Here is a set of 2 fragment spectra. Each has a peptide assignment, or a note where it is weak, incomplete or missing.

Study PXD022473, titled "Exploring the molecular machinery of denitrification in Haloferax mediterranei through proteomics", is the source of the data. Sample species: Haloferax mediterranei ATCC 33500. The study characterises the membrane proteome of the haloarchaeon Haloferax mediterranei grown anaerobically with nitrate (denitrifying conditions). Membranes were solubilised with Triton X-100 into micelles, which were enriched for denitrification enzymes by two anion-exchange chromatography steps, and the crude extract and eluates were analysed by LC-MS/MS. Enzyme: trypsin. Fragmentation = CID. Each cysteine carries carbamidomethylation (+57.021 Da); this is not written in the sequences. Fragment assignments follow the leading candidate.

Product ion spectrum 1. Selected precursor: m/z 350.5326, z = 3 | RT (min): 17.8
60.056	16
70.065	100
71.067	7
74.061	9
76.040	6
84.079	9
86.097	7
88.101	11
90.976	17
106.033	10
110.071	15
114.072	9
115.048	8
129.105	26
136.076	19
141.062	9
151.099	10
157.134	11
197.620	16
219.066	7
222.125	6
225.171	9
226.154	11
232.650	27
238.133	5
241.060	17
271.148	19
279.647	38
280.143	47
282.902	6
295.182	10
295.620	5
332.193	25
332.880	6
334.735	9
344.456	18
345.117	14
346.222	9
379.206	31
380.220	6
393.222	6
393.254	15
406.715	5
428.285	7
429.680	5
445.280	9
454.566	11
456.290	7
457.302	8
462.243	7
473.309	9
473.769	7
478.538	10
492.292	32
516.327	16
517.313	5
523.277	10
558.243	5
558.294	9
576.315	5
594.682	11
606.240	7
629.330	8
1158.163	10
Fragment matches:
- imm(P), 70.065
- b3, 280.143
- y6^2, 279.647
- b5, 492.292
- b4, 379.206
- y4, 332.193
- imm(H), 110.071
- b6^2, 295.182
- y1^2, 74.061
- y6, 558.294
- imm(P) isotope, 71.067
- imm(L/I), 86.097
Proposed sequence: AAHVIPEGGAK (high)
Modifications: none | Cleavages seen: 6 of 10 | Observed mass: 1048.576 Da

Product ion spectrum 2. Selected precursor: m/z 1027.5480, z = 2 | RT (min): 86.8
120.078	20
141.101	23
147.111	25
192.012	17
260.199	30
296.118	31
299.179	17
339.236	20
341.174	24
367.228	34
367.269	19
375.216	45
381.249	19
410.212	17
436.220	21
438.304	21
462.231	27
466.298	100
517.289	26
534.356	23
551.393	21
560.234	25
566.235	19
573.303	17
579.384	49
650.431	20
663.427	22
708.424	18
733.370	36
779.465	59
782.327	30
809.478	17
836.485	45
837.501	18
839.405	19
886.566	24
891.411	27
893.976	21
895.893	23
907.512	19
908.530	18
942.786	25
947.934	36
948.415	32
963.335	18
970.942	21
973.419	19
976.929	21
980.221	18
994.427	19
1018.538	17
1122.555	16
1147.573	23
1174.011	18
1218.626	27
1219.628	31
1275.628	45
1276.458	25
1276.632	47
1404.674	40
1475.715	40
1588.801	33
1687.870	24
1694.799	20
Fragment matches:
- b5, 466.298
- b8, 779.465
- b6, 579.384
- y13 isotope, 1276.632
- b9, 836.485
- y13, 1275.628
- y15, 1475.715
- y14, 1404.674
- y7, 733.370
- b4, 367.228
- y16, 1588.801
- y12 isotope, 1219.628
- y2, 260.199
- y12, 1218.626
- y5, 517.289
- y1, 147.111
- y17, 1687.870
- a2, 141.101
- y11, 1147.573
- a5, 438.304
- y18^2, 893.976
- a6, 551.393
- b7, 650.431
- a4, 339.236
- b10, 907.512
- precursor-18^2, 1018.538
Proposed sequence: APVVVLAEGAN(deam)SLVSEAADLK (moderate)
Observed mass: 2053.081 Da